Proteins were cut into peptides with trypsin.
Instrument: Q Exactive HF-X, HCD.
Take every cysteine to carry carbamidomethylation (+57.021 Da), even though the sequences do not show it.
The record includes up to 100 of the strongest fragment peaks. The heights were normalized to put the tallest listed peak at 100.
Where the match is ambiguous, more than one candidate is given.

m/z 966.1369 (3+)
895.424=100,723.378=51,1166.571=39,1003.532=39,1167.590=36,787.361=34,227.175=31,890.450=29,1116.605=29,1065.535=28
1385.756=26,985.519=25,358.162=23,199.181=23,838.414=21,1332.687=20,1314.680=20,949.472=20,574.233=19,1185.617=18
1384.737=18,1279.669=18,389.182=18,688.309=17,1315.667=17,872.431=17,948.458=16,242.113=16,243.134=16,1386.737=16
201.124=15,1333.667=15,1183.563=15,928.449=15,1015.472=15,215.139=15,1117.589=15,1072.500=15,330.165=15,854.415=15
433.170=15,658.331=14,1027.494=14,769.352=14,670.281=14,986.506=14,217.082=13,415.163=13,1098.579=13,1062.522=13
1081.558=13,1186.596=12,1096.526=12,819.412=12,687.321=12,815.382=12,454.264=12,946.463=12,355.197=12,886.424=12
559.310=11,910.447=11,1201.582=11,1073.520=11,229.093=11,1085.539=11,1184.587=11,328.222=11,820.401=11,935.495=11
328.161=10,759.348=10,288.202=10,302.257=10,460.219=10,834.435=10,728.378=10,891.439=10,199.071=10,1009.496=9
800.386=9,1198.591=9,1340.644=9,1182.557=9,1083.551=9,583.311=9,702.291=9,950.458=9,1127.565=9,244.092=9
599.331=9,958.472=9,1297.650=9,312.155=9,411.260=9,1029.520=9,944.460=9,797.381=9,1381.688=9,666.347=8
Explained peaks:
m/z 288.202: y2
m/z 666.347: y5
m/z 723.378: y6
m/z 838.414: y7
m/z 895.424: y8
m/z 1065.535: y10
m/z 1166.571: y11
m/z 1279.669: y12
m/z 433.170: b3
m/z 787.361: b7
m/z 886.424: b8
m/z 1015.472: b9
m/z 1072.500: b10
m/z 820.401: y7-H2O
m/z 948.458: y9-H2O
m/z 1096.526: y23-NH3++
m/z 415.163: b3-H2O
m/z 670.281: b6-H2O
m/z 769.352: b7-H2O
m/z 244.092: int EGG
m/z 328.222: int LLT
m/z 355.197: int PSAV
m/z 454.264: int PSAVV
m/z 583.311: int PSAVVE
Candidate: VDW(+31.99)PSAVVEGGSSGSGLLTVAGDGSYQLR
P(correct): 0.40
Alternative assignments: other 0.60
Neutral mass: 2895.389 Da